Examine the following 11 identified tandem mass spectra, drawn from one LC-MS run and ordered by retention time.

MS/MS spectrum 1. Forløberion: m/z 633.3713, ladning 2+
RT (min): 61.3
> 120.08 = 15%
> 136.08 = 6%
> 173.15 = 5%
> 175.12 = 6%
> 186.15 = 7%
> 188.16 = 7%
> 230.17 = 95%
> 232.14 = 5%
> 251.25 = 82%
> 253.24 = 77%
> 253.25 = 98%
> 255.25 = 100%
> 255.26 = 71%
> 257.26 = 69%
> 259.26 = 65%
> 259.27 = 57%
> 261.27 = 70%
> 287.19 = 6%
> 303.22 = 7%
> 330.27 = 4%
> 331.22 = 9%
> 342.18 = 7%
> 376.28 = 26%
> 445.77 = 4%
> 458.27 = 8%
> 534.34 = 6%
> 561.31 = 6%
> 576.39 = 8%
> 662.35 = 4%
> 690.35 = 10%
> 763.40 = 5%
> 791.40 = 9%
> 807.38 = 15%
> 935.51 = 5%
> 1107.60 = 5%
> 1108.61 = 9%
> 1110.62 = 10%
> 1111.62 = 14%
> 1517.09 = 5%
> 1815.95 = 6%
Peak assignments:
intact tag	230.17
a1	303.22
b1	331.22
y1	376.28
b3	561.31
y3	576.39
a4	662.35
b4	690.35
a5	763.40
b5	791.40
Interpretation: (tmt)-TTEETVK(tmt), probability 0.90
Mods: a TMT 6/10/11-plex tag on the N-terminus and a TMT 6/10/11-plex tag on K7 | Chemical formula: C49[13C]8H98N10[15N]2O19 | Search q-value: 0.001

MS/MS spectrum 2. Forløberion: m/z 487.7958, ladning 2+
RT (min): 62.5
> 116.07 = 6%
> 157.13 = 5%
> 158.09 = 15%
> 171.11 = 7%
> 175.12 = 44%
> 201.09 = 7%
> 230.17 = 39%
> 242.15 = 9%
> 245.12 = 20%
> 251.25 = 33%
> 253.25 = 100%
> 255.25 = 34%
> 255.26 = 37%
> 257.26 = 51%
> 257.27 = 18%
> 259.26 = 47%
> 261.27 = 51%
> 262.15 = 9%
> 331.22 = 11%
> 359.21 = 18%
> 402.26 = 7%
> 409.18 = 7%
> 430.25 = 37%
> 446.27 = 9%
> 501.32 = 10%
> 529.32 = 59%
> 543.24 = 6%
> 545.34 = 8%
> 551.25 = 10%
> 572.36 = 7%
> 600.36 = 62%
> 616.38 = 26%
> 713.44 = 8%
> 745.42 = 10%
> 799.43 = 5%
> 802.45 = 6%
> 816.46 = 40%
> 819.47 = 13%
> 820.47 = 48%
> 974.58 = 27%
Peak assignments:
y1-NH3	158.09
y1	175.12
intact tag	230.17
int AVA	242.15
y2-NH3	245.12
y2	262.15
a1	331.22
b1	359.21
a2	402.26
b2	430.25
y4	446.27
a3	501.32
b3	529.32
y5	545.34
a4	572.36
b4	600.36
y6	616.38
b5	713.44
precursor	974.58
Interpretation: (tmt)-EAVAISR, probability 0.99
Mods: a TMT 6/10/11-plex tag on the N-terminus | Chemical formula: C39[13C]4H76N11[15N]O13 | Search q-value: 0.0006

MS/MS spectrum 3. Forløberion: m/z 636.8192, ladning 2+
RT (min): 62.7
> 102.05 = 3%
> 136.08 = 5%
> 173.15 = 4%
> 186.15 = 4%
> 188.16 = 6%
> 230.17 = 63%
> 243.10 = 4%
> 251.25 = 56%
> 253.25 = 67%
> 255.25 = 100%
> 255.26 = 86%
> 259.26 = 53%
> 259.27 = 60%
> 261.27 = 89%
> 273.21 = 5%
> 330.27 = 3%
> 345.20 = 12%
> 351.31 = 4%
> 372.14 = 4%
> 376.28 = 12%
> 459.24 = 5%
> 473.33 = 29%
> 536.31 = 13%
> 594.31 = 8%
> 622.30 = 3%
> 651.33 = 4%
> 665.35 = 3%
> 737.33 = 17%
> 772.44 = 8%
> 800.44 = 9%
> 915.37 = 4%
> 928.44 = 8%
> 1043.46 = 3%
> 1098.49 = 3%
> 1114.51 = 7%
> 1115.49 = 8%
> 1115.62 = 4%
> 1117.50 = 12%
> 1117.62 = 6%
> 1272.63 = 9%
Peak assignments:
imm. Y	136.08
intact tag	230.17
b1	345.20
y1	376.28
b3	459.24
y2	536.31
a4	594.31
b4	622.30
y3	651.33
b5	737.33
y6	928.44
precursor	1272.63
Interpretation: (tmt)-DGGYDC(cam)K(tmt), probability 0.90
Mods: a TMT 6/10/11-plex tag on the N-terminus, carbamidomethylation on C6 and a TMT 6/10/11-plex tag on K7 | Chemical formula: C48[13C]8H87N11[15N]2O18S | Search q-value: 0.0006

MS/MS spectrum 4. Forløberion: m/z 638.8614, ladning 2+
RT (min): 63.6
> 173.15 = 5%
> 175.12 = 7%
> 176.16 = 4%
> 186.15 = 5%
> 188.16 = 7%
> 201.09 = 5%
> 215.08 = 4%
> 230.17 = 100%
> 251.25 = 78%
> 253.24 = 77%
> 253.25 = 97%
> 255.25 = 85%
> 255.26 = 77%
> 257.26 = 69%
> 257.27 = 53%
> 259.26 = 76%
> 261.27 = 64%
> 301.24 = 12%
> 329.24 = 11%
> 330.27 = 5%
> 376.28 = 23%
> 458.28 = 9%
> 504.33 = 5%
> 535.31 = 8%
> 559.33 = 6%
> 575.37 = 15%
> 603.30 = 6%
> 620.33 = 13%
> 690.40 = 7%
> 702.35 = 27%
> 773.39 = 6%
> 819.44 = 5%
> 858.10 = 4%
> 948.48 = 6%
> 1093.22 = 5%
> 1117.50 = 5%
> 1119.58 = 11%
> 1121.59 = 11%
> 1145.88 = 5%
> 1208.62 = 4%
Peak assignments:
intact tag	230.17
a1	301.24
b1	329.24
y1	376.28
b2	458.28
y2	504.33
a3	559.33
y3	575.37
y4	690.40
b4	702.35
b5	773.39
y5	819.44
y6	948.48
Interpretation: (tmt)-VEEDAQK(tmt), probability 0.90
Mods: a TMT 6/10/11-plex tag on the N-terminus and a TMT 6/10/11-plex tag on K7 | Chemical formula: C49[13C]8H95N11[15N]2O19 | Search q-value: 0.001

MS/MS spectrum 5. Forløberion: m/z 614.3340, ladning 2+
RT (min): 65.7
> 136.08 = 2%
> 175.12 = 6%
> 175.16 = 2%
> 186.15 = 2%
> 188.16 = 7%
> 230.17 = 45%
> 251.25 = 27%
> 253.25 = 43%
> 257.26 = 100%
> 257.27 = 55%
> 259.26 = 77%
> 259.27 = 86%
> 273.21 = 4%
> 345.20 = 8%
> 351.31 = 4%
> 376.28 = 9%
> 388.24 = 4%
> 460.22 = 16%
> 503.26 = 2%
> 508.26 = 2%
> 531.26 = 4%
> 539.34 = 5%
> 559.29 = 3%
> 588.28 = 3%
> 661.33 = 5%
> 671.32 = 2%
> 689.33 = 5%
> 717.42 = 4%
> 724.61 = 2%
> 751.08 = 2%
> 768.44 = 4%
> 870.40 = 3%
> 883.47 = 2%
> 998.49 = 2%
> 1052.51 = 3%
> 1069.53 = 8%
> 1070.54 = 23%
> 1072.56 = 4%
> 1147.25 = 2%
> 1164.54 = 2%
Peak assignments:
imm. Y	136.08
intact tag	230.17
b1	345.20
y1	376.28
b2	460.22
a3	503.26
b3	531.26
y2	539.34
b4	588.28
a5	661.33
b5-H2O	671.32
b5	689.33
y5	768.44
y6	883.47
Interpretation: (tmt)-DDAGTYK(tmt), probability 0.90
Mods: a TMT 6/10/11-plex tag on the N-terminus and a TMT 6/10/11-plex tag on K7 | Chemical formula: C48[13C]8H88N10[15N]2O18 | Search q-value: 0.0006

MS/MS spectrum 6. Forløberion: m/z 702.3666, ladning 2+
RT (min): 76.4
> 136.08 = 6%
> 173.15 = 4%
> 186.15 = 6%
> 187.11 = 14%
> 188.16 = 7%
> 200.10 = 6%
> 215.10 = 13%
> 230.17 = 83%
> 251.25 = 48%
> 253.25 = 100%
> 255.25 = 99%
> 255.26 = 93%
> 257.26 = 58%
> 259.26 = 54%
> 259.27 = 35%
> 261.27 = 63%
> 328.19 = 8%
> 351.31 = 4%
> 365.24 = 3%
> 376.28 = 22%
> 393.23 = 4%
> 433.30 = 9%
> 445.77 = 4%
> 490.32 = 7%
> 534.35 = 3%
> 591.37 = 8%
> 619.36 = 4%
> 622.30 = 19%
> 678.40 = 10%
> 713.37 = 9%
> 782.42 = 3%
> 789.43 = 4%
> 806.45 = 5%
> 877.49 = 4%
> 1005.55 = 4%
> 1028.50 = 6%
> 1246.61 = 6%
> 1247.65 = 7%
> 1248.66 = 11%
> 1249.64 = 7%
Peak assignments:
imm. Y	136.08
intact tag	230.17
a1	365.24
y1	376.28
b1	393.23
y2	433.30
y3	490.32
y4	619.36
b3	622.30
y5	782.42
Interpretation: (tmt)-YNDYEGGK(tmt), probability 0.90
Mods: a TMT 6/10/11-plex tag on the N-terminus and a TMT 6/10/11-plex tag on K8 | Chemical formula: C57[13C]8H96N12[15N]2O20 | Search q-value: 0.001

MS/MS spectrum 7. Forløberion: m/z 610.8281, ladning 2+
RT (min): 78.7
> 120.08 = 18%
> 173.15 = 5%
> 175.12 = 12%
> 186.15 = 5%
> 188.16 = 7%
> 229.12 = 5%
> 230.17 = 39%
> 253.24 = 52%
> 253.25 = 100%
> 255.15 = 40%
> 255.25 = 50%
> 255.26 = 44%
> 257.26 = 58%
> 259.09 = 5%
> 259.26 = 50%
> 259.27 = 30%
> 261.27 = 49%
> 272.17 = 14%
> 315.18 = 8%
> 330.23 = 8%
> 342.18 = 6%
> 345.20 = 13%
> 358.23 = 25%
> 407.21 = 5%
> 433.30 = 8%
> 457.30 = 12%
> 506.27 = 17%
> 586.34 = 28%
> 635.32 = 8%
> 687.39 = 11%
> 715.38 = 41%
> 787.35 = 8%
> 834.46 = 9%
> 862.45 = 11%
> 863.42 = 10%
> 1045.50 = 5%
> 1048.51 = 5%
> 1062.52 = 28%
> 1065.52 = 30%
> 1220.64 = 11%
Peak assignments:
imm. F	120.08
y1	175.12
intact tag	230.17
y2-NH3	255.15
y2	272.17
a1	330.23
y3-NH3	342.18
b1	358.23
b2	457.30
y4	506.27
b3	586.34
y5	635.32
a4	687.39
b4	715.38
a5	834.46
b5	862.45
y7	863.42
precursor	1220.64
Interpretation: (tmt)-QVEEFSPR, probability 0.99
Mods: a TMT 6/10/11-plex tag on the N-terminus | Chemical formula: C51[13C]4H86N13[15N]O17 | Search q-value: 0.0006

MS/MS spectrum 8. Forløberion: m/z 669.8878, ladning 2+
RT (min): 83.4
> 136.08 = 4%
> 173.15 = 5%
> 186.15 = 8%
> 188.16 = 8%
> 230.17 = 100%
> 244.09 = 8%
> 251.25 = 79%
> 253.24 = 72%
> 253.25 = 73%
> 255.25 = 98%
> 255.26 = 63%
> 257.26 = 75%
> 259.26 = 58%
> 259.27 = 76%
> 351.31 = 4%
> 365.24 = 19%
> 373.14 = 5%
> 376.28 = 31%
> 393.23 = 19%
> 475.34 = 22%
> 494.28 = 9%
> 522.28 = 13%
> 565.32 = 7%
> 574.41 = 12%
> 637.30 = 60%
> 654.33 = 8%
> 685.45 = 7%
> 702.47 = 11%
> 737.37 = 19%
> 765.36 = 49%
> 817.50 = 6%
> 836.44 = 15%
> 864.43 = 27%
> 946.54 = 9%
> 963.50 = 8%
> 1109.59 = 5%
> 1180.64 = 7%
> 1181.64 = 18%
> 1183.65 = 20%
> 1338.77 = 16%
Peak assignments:
imm. Y	136.08
intact tag	230.17
a1	365.24
int EDQ	373.14
y1	376.28
b1	393.23
y2	475.34
a2	494.28
b2	522.28
y3	574.41
b3	637.30
y4-NH3	685.45
y4	702.47
a4	737.37
b4	765.36
y5	817.50
a5	836.44
b5	864.43
y6	946.54
b6	963.50
precursor	1338.77
Interpretation: (tmt)-YEDQVVK(tmt), probability 0.99
Mods: a TMT 6/10/11-plex tag on the N-terminus and a TMT 6/10/11-plex tag on K7 | Chemical formula: C55[13C]8H101N11[15N]2O18 | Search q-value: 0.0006

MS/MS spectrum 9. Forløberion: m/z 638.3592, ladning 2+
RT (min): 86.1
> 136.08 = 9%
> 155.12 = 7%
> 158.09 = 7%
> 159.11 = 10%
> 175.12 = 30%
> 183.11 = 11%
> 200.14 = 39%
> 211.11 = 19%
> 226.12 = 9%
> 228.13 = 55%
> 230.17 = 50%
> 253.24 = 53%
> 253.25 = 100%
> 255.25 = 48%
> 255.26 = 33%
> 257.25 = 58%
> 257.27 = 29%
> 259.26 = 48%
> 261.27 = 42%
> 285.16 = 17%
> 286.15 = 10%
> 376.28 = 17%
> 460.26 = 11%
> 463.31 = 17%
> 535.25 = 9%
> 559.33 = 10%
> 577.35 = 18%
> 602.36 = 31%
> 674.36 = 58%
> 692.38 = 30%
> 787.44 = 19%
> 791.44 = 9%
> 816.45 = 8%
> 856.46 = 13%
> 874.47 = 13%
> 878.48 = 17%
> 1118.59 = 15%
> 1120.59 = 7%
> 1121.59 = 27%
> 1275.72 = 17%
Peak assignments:
y1-NH3	158.09
y1	175.12
intact tag	230.17
y2-NH3	286.15
b2	460.26
b3	559.33
y5	602.36
b4	674.36
b5	787.44
y7	816.45
b6-H2O	856.46
b6	874.47
Interpretation: (tmt)-TEVDLSVQR, probability 0.99
Mods: a TMT 6/10/11-plex tag on the N-terminus | Chemical formula: C51[13C]4H95N14[15N]O19 | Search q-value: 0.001

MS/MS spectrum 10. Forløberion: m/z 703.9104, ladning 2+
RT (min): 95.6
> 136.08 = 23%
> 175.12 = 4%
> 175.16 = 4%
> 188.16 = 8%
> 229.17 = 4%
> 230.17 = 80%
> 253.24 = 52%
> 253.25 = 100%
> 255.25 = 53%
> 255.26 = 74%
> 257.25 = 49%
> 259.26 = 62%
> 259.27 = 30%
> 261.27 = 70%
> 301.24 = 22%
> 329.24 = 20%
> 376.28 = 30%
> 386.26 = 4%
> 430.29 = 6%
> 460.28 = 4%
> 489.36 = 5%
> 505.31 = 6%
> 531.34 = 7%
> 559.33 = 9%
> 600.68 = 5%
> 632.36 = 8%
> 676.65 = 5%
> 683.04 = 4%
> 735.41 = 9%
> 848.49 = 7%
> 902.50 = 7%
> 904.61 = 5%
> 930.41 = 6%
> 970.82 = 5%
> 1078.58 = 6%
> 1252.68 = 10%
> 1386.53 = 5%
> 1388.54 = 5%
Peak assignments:
intact tag	230.17
a1	301.24
b1	329.24
y1	376.28
b2	430.29
y2	505.31
a3	531.34
b3	559.33
y4	735.41
y5	848.49
b6	902.50
y7	1078.58
Interpretation: (tmt)-VTELTEEK(tmt), probability 0.99
Mods: a TMT 6/10/11-plex tag on the N-terminus and a TMT 6/10/11-plex tag on K8 | Chemical formula: C56[13C]8H109N11[15N]2O21 | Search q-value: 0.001

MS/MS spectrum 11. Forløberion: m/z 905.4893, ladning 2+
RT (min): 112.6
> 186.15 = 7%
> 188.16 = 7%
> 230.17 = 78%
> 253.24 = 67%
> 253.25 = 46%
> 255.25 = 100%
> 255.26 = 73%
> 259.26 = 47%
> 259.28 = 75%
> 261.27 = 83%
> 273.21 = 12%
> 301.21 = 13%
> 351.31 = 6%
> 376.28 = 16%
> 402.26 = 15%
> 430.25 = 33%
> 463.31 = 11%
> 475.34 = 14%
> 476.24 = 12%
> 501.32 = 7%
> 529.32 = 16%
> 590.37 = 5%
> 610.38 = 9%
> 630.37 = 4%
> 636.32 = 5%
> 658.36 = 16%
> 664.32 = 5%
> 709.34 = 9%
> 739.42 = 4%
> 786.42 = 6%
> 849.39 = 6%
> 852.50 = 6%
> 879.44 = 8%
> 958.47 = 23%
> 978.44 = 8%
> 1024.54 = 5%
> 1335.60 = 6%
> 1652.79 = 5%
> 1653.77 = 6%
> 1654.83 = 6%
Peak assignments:
intact tag	230.17
a1	273.21
b1	301.21
y1	376.28
a2	402.26
b2	430.25
y2	463.31
a3	501.32
b3	529.32
y3	610.38
a4	630.37
b4	658.36
y4	739.42
b5	786.42
y5	852.50
b7	958.47
Interpretation: (tmt)-AEVEQGDLEFSK(tmt), probability 0.99
Mods: a TMT 6/10/11-plex tag on the N-terminus and a TMT 6/10/11-plex tag on K12 | Chemical formula: C74[13C]8H130N16[15N]2O27 | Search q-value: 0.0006
Probably co-isolated: (tmt)-MDSTANEIEDVK(tmt) (2+, m/z 905.47): y2 475.34, b2 476.24, y3 590.37, b4 664.32, b7 978.44, b10 1335.60

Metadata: Sample from Mytilus galloprovincialis. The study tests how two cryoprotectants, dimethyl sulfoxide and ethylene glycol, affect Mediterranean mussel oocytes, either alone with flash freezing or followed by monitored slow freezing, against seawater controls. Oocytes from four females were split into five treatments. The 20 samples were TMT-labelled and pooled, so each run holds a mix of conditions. Protein extraction, acetone precipitation, TCEP reduction, iodoacetamide alkylation, trypsin digestion, TMT10plex labelling, multiplexing and pre-fractionation into 8 fractions; LC-ESI-MS/MS on an LTQ Orbitrap Elite. Experimental condition: material: oocytes; multiplexed conditions: seawater control, DMSO 1.5 M, ethylene glycol 1.5 M, each cryoprotectant with flash freezing or monitored slow freezing; fraction: 2. The digesting enzyme was trypsin. The spectra were recorded on LTQ Orbitrap Elite.